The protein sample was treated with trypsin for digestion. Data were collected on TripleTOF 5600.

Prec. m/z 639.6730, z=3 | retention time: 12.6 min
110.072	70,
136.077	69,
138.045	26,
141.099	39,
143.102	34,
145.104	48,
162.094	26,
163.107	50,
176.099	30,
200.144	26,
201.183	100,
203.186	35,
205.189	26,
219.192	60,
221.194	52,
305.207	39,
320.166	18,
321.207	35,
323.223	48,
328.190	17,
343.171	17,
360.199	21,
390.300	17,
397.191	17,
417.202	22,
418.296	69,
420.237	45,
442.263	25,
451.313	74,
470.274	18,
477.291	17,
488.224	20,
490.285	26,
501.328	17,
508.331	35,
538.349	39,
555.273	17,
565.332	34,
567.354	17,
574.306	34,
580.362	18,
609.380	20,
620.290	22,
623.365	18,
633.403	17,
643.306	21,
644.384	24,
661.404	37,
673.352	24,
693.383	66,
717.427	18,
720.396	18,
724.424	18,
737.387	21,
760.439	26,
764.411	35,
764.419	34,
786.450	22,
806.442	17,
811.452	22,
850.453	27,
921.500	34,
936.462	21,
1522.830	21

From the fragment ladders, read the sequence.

The neutral mass is 1915.997 Da for the 3+ precursor at m/z 639.6730.

y series (read from the C-terminus; start 19.018, water plus a proton):
y1 451.313: +432.295 = K(+304.21)
y2 538.349: +87.036 = S
y3 609.380: +71.031 = A
y4 724.424: +115.044 = D
y5 811.452: +87.028 = S
What is left from the last y ion to MH+: 1105.55 = a gap, left open

b series, reading in from the N-terminus, initial value a proton (1.007):
b1 418.296: +417.289 = L/I with the terminal +304.21
b2 565.332: +147.036 = M(+15.99)
b3 693.383: +128.051 = Q
b4 764.419: +71.036 = A

Joining the ladders at b 764.419 and y 811.452: 342.14 = a gap, left open

Together the steps give (+304.21)-LM(+15.99)QA<gap 342.14>SDASK(+304.21), with each open stretch written as its mass. L stands for leucine or isoleucine, which have the same mass.

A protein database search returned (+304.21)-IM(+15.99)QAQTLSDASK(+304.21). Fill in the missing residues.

342.14: QTL, 342.190 by calculation
Its calculated mass is 1916.050 Da, and the precursor gives 1915.997.

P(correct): 0.99
Ion assignments: 451.31 is y1, 418.30 is b1, 693.38 is b3, 305.21 is y3^2, 538.35 is y2, 764.42 is b4, 565.33 is b2, 417.20 is TLSD internal, 811.45 is y5, 609.38 is y3, 724.42 is y4, 390.30 is a1, 501.33 is b2-CH4SO